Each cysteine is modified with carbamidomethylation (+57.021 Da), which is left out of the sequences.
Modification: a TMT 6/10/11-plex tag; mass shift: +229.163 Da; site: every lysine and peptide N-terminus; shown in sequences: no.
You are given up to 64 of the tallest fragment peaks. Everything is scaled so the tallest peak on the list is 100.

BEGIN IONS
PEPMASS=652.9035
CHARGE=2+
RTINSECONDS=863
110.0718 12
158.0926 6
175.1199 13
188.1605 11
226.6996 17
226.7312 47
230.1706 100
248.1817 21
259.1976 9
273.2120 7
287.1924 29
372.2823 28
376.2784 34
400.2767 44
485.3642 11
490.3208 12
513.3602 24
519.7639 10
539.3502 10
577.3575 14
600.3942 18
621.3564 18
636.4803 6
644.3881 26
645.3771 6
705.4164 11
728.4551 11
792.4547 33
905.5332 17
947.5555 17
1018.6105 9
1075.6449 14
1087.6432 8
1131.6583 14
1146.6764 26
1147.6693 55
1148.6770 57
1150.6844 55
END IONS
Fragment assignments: 230.1706: whole tag; 400.2767: b2; 376.2784: y1; 792.4547: y5; 287.1924: b1; 372.2823: a2; 644.3881: precursor-17^2+; 513.3602: b3; 600.3942: b4; 905.5332: y6; 577.3575: y3; 490.3208: y2; 728.4551: b5; 485.3642: a3; 705.4164: y4; 259.1976: a1; 1018.6105: y7
What it could be:
  GLLSQSNK: near certain
Modifications: only the fixed ones
Monoisotopic mass: 1303.7865 Da
Precursor error: +4.5 ppm
Bonds covered: 7 of 7
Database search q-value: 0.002
Observed mass: 1303.792 Da
Order not fixed by the main ion series: none

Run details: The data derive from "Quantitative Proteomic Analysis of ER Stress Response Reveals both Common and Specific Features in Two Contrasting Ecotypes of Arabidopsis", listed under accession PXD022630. Sample source (organism): Arabidopsis thaliana. The sample: material: whole seedlings. Peptides were produced with trypsin as the protease. The instrument in this experiment was Q Exactive; ions were fragmented by HCD.